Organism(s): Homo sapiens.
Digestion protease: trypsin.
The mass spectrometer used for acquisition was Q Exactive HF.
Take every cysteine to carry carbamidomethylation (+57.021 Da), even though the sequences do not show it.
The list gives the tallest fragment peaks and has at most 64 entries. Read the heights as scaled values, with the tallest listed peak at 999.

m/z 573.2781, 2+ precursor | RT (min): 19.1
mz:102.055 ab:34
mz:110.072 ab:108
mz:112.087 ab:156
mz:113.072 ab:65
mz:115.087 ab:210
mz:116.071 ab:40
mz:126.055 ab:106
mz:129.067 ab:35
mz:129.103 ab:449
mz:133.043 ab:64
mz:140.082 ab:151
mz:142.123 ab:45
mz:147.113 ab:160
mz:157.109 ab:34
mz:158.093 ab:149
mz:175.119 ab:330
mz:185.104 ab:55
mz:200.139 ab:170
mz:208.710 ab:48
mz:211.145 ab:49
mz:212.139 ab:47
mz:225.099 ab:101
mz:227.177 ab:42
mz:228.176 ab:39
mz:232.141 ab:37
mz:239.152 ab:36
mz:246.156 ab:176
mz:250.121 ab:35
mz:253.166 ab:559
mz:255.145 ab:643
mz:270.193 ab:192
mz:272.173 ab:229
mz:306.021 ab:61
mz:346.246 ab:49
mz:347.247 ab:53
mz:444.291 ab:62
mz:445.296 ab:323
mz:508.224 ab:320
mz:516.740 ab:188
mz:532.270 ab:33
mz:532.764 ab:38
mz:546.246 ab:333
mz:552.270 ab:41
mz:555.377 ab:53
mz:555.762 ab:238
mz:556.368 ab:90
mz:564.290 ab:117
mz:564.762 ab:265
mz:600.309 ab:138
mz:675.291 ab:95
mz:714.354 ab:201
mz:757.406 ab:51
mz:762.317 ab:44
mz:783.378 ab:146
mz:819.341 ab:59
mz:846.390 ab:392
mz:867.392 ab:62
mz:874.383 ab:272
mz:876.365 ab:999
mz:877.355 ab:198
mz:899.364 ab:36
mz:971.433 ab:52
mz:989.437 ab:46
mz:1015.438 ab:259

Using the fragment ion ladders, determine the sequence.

The neutral mass of the precursor (m/z 573.2781, 2+) is 1144.542 Da.

y-ion series, C-terminus onward, starting at 19.018 (water plus a proton):
y1 175.119: +156.101 = R
y2 272.173: +97.054 = P
y? 546.246: +274.073 = a mass that would fit C(+57.02) + N
y? 675.291: +129.045 = E
y? 762.317: +87.026 = S
y? 819.341: +57.024 = G
y? 876.365: +57.024 = G
From the last y ion to the whole peptide (MH+): 269.18 = a mass that would fit L/I + R

b ladder (N-terminus first), start = proton (1.007):
b2 270.193: +269.186 = a mass that would fit L/I + R
b? 600.309: +330.116 = a gap, left open
b? 714.354: +114.045 = perhaps N, or G + G
b? 874.383: +160.029 = C(+57.02)
b? 971.433: +97.050 = P
Last b ion to whole peptide (MH+, less water): 156.11 = R

These steps get as far as <269.186>GGSE<114.045>CPR, leaving the gaps open.

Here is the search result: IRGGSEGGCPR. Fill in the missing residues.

IR weighs 269.185, for the gap of 269.186.
GG weighs 114.043, for the gap of 114.045.
Calculated mass 1144.541 Da; observed 1144.542 Da.

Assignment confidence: very strong
Peak labels: [(876.37, "y(9)"), (255.15, "y(2)-NH3"), (253.17, "b(2)-NH3"), (846.39, "a(9)"), (546.25, "y(5)"), (175.12, "y(1)"), (508.22, "y(10)-NH3^2"), (874.38, "b(9)"), (564.76, "parent-NH3^2"), (1015.44, "y(10)-NH3"), (272.17, "y(2)"), (714.35, "b(8)"), (270.19, "b(2)"), (516.74, "y(10)^2"), (112.09, "R-NH3 immonium"), (158.09, "y(1)-NH3"), (600.31, "b(6)"), (675.29, "y(6)"), (133.04, "C(cam) immonium"), (819.34, "y(8)"), (971.43, "b(10)"), (762.32, "y(7)"), (157.11, "y(1)-H2O"), (102.06, "E immonium")]